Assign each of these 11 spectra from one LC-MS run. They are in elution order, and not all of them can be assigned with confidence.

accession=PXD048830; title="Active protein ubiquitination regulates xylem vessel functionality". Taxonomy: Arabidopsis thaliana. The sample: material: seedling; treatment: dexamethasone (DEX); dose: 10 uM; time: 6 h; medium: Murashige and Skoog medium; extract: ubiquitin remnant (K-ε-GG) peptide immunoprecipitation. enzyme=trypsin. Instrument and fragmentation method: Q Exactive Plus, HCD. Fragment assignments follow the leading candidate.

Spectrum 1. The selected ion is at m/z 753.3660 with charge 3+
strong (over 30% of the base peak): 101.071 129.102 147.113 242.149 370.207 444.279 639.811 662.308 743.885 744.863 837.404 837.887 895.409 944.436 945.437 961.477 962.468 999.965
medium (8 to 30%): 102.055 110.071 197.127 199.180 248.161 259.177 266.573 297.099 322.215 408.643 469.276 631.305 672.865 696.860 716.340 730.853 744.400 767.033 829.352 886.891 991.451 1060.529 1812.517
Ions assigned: 147.113 = y_1 +K | 662.308 = y_7 | 961.477 = y_9 +GK[+114.0429] | 1060.529 = y_10 +V | 716.340 = y_13++ +NEQ | 837.404 = y_16++ +NGA | 944.436 = y_18++ +VD | 242.149 = b_3 +AGL | 370.207 = b_4 +Q | 469.276 = b_5 +V | 129.102 = y_1-H2O | 999.965 = y_19-NH3++ | 101.071 = a_2 | 102.055 = immonium E
Putative peptide: AGLQVDNGANEQVGK[+114.0429]SDQGGAK picked at isotope +1 0.65; or AGLQVDN[+0.9840]GANEQVGK[+114.0429]SDQGGAK 0.20

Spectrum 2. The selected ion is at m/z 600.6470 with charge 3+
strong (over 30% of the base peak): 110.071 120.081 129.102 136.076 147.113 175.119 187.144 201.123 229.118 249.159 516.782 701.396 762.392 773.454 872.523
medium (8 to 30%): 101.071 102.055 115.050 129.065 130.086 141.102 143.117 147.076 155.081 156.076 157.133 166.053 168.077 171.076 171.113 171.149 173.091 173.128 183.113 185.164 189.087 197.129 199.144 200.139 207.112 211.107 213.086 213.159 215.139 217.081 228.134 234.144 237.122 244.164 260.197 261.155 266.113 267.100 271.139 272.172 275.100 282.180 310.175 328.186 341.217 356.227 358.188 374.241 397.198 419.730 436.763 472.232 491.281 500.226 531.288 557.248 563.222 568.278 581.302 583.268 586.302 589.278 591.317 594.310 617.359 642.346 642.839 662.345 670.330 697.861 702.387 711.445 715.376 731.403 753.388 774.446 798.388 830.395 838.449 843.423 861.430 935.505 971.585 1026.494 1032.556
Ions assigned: 147.113 = y_1 +K | 234.144 = y_2 +S | 491.281 = y_5 +GSL | 715.376 = y_7 +SH | 358.188 = y_7++ | 830.395 = y_8 +N[+0.9840] | 586.302 = y_11++ +VEL | 642.839 = y_12++ +L | 217.081 = b_2 +TD | 129.102 = y_1-H2O | 130.086 = y_1-NH3 | 189.087 = a_2 | 102.055 = immonium E | 110.071 = immonium H
Putative peptide: TDGK[+114.0429]LVELN[+0.9840]SHGSLSK 0.55

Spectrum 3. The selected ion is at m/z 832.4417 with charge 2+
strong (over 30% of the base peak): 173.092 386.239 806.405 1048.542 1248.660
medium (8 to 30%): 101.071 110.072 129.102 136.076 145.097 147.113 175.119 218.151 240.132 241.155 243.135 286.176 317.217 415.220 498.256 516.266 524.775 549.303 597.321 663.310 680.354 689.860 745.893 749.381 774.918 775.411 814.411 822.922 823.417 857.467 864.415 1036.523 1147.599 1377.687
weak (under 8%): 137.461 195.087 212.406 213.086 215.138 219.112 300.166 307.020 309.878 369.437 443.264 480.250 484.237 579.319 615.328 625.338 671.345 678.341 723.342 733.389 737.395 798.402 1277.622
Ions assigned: 147.113 = y_1 +K | 218.151 = y_2 +A | 386.239 = y_4 +PA | 549.303 = y_5 +Y | 678.341 = y_6 +E | 749.381 = y_7 +A | 806.405 = y_8 +G | 1048.542 = y_9 +K[+114.0429] | 524.775 = y_9++ | 1147.599 = y_10 +V | 1248.660 = y_11 +T | 1377.687 = y_12 +E | 745.893 = y_13++ +I | 173.092 = b_2 +TA | 286.176 = b_3 +I | 415.220 = b_4 +E | 516.266 = b_5 +T | 615.328 = b_6 +V | 857.467 = b_7 +K[+114.0429] | 1277.622 = b_11 | 129.102 = y_1-H2O | 680.354 = y_12-H2O++ | 498.256 = b_5-H2O | 597.321 = b_6-H2O | 145.097 = a_2 | 822.922 = p-H2O++ | 823.417 = p-NH3++ | 215.138 = int. IE-CO | 240.132 = int. PAA | 243.135 = int. IE | 300.166 = int. K[+114.0429]G | 443.264 = int. TVK[+114.0429] | 136.076 = immonium Y
Putative peptide: TAIETVK[+114.0429]GAEYPAAK picked at isotope +1 0.99
Modified residues: a diglycine remnant of ubiquitin on K7
Calculated mass: 1661.8624 Da
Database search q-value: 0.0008

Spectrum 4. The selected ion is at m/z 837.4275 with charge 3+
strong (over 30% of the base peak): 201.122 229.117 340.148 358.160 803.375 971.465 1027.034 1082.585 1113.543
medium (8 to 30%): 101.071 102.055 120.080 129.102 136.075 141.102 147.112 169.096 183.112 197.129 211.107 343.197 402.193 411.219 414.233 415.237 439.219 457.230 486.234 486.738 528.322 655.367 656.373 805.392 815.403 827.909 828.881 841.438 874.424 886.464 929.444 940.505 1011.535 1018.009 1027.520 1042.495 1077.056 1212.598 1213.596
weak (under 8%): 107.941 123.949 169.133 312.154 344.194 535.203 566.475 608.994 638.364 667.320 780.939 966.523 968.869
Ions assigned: 147.112 = y_1 +K | 803.375 = y_7 | 402.193 = y_7++ | 874.424 = y_8 +A | 971.465 = y_9 +P | 486.234 = y_9++ | 1042.495 = y_10 +A | 1113.543 = y_11 +A | 1212.598 = y_12 +V | 827.909 = y_15++ +EK[+114.0429]A | 1027.034 = y_19++ | 229.117 = b_2 +EV | 358.160 = b_3 +E | 457.230 = b_4 +V | 129.102 = y_1-H2O | 1018.009 = y_19-H2O++ | 211.107 = b_2-H2O | 340.148 = b_3-H2O | 439.219 = b_4-H2O | 102.055 = a_1 | 201.122 = a_2 | 141.102 = int. AP-CO | 169.096 = int. AP | 169.133 = int. VP-CO | 197.129 = int. VP | 486.738 = y_9++ M+1 | 1213.596 = y_12 M+1
Putative peptide: EVEVPVTTEK[+114.0429]AVAAPAPEATEEK picked at isotope +1 0.99
Modified residues: a diglycine remnant of ubiquitin on K10
Calculated mass: 2508.2595 Da
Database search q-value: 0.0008

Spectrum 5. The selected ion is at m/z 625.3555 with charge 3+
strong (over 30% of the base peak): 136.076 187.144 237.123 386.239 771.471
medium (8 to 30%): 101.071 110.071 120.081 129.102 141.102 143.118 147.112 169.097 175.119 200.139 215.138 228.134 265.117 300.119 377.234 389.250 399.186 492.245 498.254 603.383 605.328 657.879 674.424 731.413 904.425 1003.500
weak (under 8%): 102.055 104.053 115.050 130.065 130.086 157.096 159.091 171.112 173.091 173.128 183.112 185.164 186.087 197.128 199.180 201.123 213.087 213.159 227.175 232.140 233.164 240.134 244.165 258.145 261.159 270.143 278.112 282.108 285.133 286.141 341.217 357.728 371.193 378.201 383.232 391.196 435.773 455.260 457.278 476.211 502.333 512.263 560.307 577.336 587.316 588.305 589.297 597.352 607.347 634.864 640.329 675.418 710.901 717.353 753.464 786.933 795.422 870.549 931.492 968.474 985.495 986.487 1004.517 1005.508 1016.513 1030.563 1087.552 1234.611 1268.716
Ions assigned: 147.112 = y_1 +K | 389.250 = y_2 +K[+114.0429] | 502.333 = y_3 +L | 603.383 = y_4 +T | 674.424 = y_5 +A | 771.471 = y_6 +P | 386.239 = y_6++ | 435.773 = y_7++ +V | 1268.716 = y_11 | 634.864 = y_11++ | 265.117 = b_2 +TY | 378.201 = b_3 +L | 492.245 = b_4 +N | 605.328 = b_5 +L | 1003.500 = b_9 | 129.102 = y_1-H2O | 130.086 = y_1-NH3 | 753.464 = y_6-H2O | 377.234 = y_6-H2O++ | 577.336 = y_10-H2O++ | 587.316 = b_5-H2O | 588.305 = b_5-NH3 | 985.495 = b_9-H2O | 986.487 = b_9-NH3 | 237.123 = a_2 | 141.102 = int. PA-CO | 169.097 = int. PA | 173.091 = int. AT | 187.144 = int. TL-CO | 197.128 = int. VP | 200.139 = int. LN-CO | 215.138 = int. TL | 228.134 = int. LN | 270.143 = int. PAT | 282.108 = int. PSD-H2O | 300.119 = int. PSD | 341.217 = int. LNL | 391.196 = int. YLN | 399.186 = int. PSDV | 457.278 = int. TLK[+114.0429] | 498.254 = int. PSDVV | 136.076 = immonium Y
Putative peptide: TYLNLPSDVVPATLK[+114.0429]K picked at isotope +1 0.99
Modified residues: a diglycine remnant of ubiquitin on K15
Calculated mass: 1872.0357 Da
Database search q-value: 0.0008

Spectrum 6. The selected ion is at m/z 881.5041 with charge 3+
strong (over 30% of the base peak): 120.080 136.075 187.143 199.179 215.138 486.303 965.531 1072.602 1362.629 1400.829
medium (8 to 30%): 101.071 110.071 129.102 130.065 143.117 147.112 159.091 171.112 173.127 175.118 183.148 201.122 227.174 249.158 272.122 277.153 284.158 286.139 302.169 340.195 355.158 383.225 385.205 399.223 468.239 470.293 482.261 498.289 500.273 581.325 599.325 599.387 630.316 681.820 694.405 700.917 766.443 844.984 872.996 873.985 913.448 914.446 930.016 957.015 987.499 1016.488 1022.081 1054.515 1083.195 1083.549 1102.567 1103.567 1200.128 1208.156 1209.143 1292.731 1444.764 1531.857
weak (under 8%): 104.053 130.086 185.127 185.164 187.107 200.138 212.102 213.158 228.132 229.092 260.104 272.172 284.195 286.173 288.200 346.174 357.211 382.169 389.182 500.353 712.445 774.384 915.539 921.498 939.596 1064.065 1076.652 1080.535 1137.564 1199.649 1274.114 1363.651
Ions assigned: 147.112 = y_1 +K | 486.303 = y_3 +PK[+114.0429] | 599.387 = y_4 +L | 939.596 = y_7 +NLL | 1076.652 = y_8 +H | 1400.829 = y_11 +PNI | 700.917 = y_11++ | 1531.857 = y_12 +M | 766.443 = y_12++ | 872.996 = y_15++ +GGV | 930.016 = y_16++ +N | 1022.081 = y_18++ +IA | 1072.602 = y_19++ +T | 1208.156 = y_22++ +GDV | 227.174 = b_2 +LL | 284.195 = b_3 +G | 399.223 = b_4 +D | 498.289 = b_5 +V | 129.102 = y_1-H2O | 130.086 = y_1-NH3 | 921.498 = y_16-NH3++ | 1199.649 = y_22-NH3++ | 581.325 = b_6-H2O | 694.405 = b_7-H2O | 199.179 = a_2 | 470.293 = a_5 | 229.092 = int. NGG | 272.122 = int. GDV | 286.139 = int. LGD | 286.173 = int. TIA | 385.205 = int. LGDV | 104.053 = immonium M | 110.071 = immonium H
Putative peptide: LLGDVTIANGGVMPNIHNLLLPK[+114.0429]K picked at isotope +1 0.99
Modified residues: a diglycine remnant of ubiquitin on K23
Calculated mass: 2640.4785 Da
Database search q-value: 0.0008

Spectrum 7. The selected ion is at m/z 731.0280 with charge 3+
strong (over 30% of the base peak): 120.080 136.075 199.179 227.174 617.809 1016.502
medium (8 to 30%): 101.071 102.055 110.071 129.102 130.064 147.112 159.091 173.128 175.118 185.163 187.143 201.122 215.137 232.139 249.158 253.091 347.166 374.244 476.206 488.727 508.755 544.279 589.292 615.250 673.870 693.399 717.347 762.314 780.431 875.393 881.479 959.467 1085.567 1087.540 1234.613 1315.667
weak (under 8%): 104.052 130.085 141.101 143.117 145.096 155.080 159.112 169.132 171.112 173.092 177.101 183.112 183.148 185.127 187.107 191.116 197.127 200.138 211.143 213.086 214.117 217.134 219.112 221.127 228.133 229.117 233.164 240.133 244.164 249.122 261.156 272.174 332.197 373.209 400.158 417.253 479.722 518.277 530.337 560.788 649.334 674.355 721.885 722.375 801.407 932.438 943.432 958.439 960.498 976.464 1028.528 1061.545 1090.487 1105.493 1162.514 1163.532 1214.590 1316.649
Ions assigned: 175.118 = y_1 +R | 417.253 = y_2 +K[+114.0429] | 530.337 = y_3 +L | 693.399 = y_4 +Y | 780.431 = y_5 +S | 881.479 = y_6 +T | 1085.567 = y_8 +GF | 1214.590 = y_9 +E | 1315.667 = y_10 +T | 253.091 = b_2 +DH | 400.158 = b_3 +F | 615.250 = b_5 +SQ | 762.314 = b_6 +F | 875.393 = b_7 +I | 488.727 = b_8++ +T | 1105.493 = b_9 +E | 1162.514 = b_10 +G | 649.334 = y_10-H2O++ | 958.439 = b_8-H2O | 479.722 = b_8-H2O++ | 101.071 = immonium Q | 102.055 = immonium E | 110.071 = immonium H | 120.080 = immonium F | 136.075 = immonium Y
Putative peptide: DHFSQFITEGFTSYLK[+114.0429]R picked at isotope +1 0.99
Modified residues: a diglycine remnant of ubiquitin on K16
Calculated mass: 2189.0542 Da
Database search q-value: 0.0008

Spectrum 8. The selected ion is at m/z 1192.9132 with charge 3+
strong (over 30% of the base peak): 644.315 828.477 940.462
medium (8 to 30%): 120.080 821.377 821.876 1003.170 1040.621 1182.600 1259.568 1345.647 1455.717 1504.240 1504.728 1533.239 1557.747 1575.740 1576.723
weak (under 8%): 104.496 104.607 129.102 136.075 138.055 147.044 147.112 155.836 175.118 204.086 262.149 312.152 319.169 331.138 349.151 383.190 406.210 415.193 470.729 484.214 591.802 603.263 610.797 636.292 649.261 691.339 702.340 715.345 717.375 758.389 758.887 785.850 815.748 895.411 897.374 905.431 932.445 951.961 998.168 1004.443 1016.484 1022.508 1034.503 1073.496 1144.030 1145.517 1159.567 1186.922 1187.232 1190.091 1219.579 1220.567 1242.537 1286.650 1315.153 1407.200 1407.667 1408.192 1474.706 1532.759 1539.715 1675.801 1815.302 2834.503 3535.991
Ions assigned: 175.118 = y_1 +R | 262.149 = y_2 +S | 319.169 = y_3 +G | 644.315 = y_6 +PPM | 715.345 = y_7 +A | 940.462 = y_9 +PQ | 470.729 = y_9++ | 1182.600 = y_10 +K[+114.0429] | 591.802 = y_10++ | 1345.647 = y_11 +Y | 1474.706 = y_12 +E | 1575.740 = y_13 +T | 1286.650 = y_23++ | 1315.153 = y_24++ +G | 1407.200 = y_26++ +PS | 1504.240 = y_28++ +PP | 1532.759 = y_29++ +G | 349.151 = b_3 +FSN | 1004.443 = b_10 | 1259.568 = b_13 +PSA | 1455.717 = b_15 +PV | 1557.747 = y_13-H2O | 331.138 = b_3-H2O | 649.261 = b_6-NH3 | 1242.537 = b_13-NH3 | 1186.922 = p-NH3+++ | 312.152 = int. PVD | 383.190 = int. APVD | 406.210 = int. YK[+114.0429] | 415.193 = int. YGPP | 636.292 = int. TEYK[+114.0429] | 120.080 = immonium F | 136.075 = immonium Y
Putative peptide: FSNYGPPPSGPSAPVDAFLVTEYK[+114.0429]PQAPPMGSR picked at isotope +1 0.99
Modified residues: a diglycine remnant of ubiquitin on K24
Calculated mass: 3574.7191 Da
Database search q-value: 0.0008

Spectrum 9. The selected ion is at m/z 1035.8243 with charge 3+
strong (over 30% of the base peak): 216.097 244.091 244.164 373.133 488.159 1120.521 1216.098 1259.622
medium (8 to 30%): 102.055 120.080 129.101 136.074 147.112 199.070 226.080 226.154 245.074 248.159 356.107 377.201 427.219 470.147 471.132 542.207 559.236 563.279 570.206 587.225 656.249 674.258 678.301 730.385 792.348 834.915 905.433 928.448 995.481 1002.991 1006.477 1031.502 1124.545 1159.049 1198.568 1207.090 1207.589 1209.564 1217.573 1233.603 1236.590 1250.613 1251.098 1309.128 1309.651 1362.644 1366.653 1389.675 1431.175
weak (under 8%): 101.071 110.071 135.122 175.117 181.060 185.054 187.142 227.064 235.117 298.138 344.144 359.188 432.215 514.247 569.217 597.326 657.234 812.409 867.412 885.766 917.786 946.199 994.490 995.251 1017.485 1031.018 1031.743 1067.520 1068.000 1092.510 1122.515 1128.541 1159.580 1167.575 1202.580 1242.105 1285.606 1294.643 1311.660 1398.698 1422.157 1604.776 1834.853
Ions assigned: 147.112 = y_1 +K | 248.159 = y_2 +T | 377.201 = y_3 +E | 563.279 = y_4 +W | 678.301 = y_5 +D | 792.348 = y_6 +N | 905.433 = y_7 +L | 1006.477 = y_8 +T | 1120.521 = y_9 +N | 1233.603 = y_10 +I | 1362.644 = y_11 +E | 1604.776 = y_12 +K[+114.0429] | 867.412 = y_13++ +E | 1834.853 = y_14 +T | 1002.991 = y_16++ +GL | 1067.520 = y_17++ +E | 1167.575 = y_19++ +SL | 1216.098 = y_20++ +P | 1259.622 = y_21++ +S | 1366.653 = y_23++ +DV | 1431.175 = y_24++ +E | 244.091 = b_2 +NE | 373.133 = b_3 +E | 488.159 = b_4 +D | 587.225 = b_5 +V | 674.258 = b_6 +S | 129.101 = y_1-H2O | 359.188 = y_3-H2O | 1159.049 = y_19-NH3++ | 1207.090 = y_20-H2O++ | 1207.589 = y_20-NH3++ | 1250.613 = y_21-H2O++ | 1251.098 = y_21-NH3++ | 1422.157 = y_24-H2O++ | 226.080 = b_2-H2O | 227.064 = b_2-NH3 | 356.107 = b_3-NH3 | 470.147 = b_4-H2O | 471.132 = b_4-NH3 | 569.217 = b_5-H2O | 570.206 = b_5-NH3 | 656.249 = b_6-H2O | 657.234 = b_6-NH3 | 216.097 = a_2 | 245.074 = int. ED | 344.144 = int. EDV | 427.219 = int. PSLE | 102.055 = immonium E
Putative peptide: NEEDVSPSLEGLTEK[+114.0429]EINTLNDWETK picked at isotope +1 0.99
Modified residues: a diglycine remnant of ubiquitin on K15
Calculated mass: 3103.4469 Da
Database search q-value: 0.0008

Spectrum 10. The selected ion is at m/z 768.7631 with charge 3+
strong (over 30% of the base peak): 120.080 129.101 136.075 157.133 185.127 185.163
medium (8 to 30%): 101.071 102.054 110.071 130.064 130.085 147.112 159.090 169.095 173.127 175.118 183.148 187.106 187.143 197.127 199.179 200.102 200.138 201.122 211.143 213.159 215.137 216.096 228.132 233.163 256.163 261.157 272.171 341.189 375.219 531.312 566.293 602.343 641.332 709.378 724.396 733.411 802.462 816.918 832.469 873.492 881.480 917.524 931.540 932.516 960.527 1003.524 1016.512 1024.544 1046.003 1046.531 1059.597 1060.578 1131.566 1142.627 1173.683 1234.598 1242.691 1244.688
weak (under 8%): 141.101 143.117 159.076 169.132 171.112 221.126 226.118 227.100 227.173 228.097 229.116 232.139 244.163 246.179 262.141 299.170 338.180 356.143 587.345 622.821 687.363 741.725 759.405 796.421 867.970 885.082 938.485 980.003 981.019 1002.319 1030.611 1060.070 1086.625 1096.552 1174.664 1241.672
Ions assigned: 147.112 = y_1 +K | 246.179 = y_2 +V | 531.312 = y_5 +GDI | 602.343 = y_6 +A | 802.462 = y_8 +SI | 873.492 = y_9 +A | 960.527 = y_10 +S | 1059.597 = y_11 +V | 1003.524 = b_8 | 1131.566 = b_9 +Q | 566.293 = b_9++ | 1244.688 = b_10 +I | 622.821 = b_10++ | 129.101 = y_1-H2O | 130.085 = y_1-NH3 | 221.126 = a_2 | 101.071 = immonium Q | 120.080 = immonium F
Putative peptide: FTNK[+114.0429]DIVAQIVSASIAGDIVK picked at isotope +1 0.99
Modified residues: a diglycine remnant of ubiquitin on K4
Calculated mass: 2302.2533 Da
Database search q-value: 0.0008

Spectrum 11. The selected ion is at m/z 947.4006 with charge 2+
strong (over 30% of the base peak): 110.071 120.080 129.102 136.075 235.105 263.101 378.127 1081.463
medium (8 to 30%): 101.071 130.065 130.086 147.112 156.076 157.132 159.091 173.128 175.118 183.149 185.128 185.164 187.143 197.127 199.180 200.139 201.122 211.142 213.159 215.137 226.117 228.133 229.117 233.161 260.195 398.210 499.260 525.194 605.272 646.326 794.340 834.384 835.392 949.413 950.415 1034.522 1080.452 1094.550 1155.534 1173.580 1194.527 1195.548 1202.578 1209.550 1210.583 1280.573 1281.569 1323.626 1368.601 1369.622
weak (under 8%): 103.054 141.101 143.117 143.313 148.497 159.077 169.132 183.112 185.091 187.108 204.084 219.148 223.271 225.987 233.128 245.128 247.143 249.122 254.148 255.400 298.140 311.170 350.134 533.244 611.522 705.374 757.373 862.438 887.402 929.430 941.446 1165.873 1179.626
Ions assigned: 156.076 = y_1 +H | 398.210 = y_2 +K[+114.0429] | 499.260 = y_3 +T | 646.326 = y_4 +F | 834.384 = y_6 +GM | 949.413 = y_7 +D | 1080.452 = y_8 +M | 1280.573 = y_10 +SL | 263.101 = b_2 +DF | 378.127 = b_3 +D | 525.194 = b_4 +F | 235.105 = a_2 | 350.134 = a_3 | 110.071 = immonium H | 120.080 = immonium F | 835.392 = y_6 M+1 | 950.415 = y_7 M+1 | 1081.463 = y_8 M+1 | 1281.569 = y_10 M+1
Putative peptide: DFDFSSLMDGMFTK[+114.0429]H picked at isotope +2 0.99
Modified residues: a diglycine remnant of ubiquitin on K14
Calculated mass: 1890.7917 Da
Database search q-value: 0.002